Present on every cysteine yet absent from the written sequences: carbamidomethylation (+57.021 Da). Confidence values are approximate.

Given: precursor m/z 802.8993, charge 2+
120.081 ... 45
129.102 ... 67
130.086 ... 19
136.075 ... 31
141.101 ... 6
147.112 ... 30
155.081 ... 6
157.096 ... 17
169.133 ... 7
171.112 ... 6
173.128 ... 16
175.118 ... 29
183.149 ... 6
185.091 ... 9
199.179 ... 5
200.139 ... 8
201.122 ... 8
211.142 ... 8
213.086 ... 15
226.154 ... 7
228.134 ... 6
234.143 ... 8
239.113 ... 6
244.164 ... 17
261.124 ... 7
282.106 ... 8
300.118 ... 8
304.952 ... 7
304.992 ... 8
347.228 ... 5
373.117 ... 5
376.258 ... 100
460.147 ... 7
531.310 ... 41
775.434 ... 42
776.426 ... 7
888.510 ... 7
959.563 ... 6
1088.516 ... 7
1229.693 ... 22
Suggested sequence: SPDCSVALPFPSISK (99%)
Calculated monoisotopic mass: 1603.7916 Da | Explained intensity: 49% | Bonds covered: 10 of 14 | From protein: Mediator of DNA damage checkpoint protein 1 (Mdc1, Q5PSV9) | Protein positions: 59-73
Ion assignments: 120.081 [imm(F)], 129.102 [y1-H2O], 130.086 [y1-NH3], 147.112 [y1], 157.096 [a2], 185.091 [b2], 234.143 [y2], 282.106 [b3-H2O], 300.118 [b3], 347.228 [y3], 373.117 [internal-PDC], 460.147 [b4], 531.310 [y5], 775.434 [y7], 888.510 [y8], 959.563 [y9]

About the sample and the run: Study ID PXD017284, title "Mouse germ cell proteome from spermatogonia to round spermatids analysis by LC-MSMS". Taxonomy: Mus musculus. Recorded for this sample: material: male germ cells; fraction: fraction 4. The sample was digested using trypsin. The fragmentation method was HCD, and the measurements were made on Q Exactive HF.